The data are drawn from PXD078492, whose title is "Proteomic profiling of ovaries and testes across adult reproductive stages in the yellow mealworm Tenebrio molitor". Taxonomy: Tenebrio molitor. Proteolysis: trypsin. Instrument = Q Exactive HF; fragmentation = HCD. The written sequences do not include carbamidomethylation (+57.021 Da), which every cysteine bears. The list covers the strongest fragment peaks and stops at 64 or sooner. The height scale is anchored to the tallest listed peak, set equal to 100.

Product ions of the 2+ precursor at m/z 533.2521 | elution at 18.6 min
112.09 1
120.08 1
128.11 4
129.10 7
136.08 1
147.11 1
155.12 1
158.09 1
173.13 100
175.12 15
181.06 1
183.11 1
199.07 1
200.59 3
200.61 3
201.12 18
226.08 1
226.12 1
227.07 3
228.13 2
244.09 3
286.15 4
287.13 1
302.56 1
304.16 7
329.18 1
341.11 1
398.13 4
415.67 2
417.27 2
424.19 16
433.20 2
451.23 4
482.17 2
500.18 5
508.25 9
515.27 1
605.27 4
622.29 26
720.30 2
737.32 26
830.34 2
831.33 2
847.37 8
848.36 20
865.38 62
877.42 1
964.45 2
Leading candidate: TVQDNGFER [99%]
Modifications: none
Elemental formula: C44H68N14O17
Precursor error: +0.9 ppm
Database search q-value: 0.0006
Protein match: Uncharacterized protein (GEV33_000529, A0A8J6LKS9)
Location: 75-83
Neutral mass: 1064.490 Da
Residues whose order the peaks leave open: none
Ions assigned: 175.12 (y1); 304.16 (y2); 451.23 (y3); 508.25 (y4); 622.29 (y5); 737.32 (y6); 865.38 (y7); 433.20 (y7++); 964.45 (y8); 201.12 (b2); 329.18 (b3); 158.09 (y1-NH3); 286.15 (y2-H2O); 287.13 (y2-NH3); 605.27 (y5-NH3); 720.30 (y6-NH3); 847.37 (y7-H2O); 848.36 (y7-NH3); 424.19 (y7-H2O++); 183.11 (b2-H2O); 173.13 (a2); 228.13 (internal VQ); 244.09 (internal QD); 112.09 (Imm-R-NH3); 120.08 (Imm-F)